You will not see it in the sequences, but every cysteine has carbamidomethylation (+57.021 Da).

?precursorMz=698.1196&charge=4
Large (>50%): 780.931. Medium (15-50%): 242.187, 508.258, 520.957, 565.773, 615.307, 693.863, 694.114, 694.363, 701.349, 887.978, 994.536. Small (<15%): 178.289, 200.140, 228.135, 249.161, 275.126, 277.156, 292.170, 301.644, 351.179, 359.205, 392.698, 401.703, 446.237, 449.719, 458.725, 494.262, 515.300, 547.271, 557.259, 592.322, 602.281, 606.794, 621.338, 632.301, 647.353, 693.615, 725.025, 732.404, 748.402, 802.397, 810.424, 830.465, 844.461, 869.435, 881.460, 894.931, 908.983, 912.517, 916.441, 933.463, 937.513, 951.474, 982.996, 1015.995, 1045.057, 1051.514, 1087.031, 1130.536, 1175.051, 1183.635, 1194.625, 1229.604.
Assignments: y15^2+ at 780.931, y17^2+ at 887.978, b10^2+ at 508.258, b11^2+ at 565.773, b12^2+ at 615.307, y15^3+ at 520.957, prec-17^4+ iso1 at 694.114, b7 at 701.349, prec-17^4+ iso2 at 694.363, prec-17^4+ at 693.863, b8^2+ at 401.703, b9^2+ at 458.725, b6 at 602.281, y18^2+ at 937.513, y12^2+ at 647.353, b8-18^2+ at 392.698, b12 at 1229.604, b9-18^2+ at 449.719, b7^2+ at 351.179, y16^2+ at 830.465, y11 at 1194.625, b6^2+ at 301.644, b9 at 916.441, internal QV-28 at 200.140, b11 at 1130.536, b11-17^2+ at 557.259, y17^3+ at 592.322, y14^2+ at 732.404, y20^2+ at 1045.057, prec-18^4+ at 693.615, y4 at 446.237, y3 at 359.205, y8 at 881.460, b12-17^2+ at 606.794, y7 at 810.424, b2 at 275.126, b8 at 802.397, internal QV at 228.135
Assignment: HHGAAQVTNVDVPGLVAELANHLSPSR
Probability correct: 99%
Molecular formula: C120H193N39O38
Mass error: +4.4 ppm
Explained intensity: 72%
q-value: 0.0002
Organism: Escherichia coli

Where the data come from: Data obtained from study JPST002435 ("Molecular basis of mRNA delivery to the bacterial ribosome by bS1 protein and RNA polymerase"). The specimen is from Escherichia coli. Protein cleavage by trypsin. Note that the data were acquired on Orbitrap Fusion Lumos with HCD fragmentation.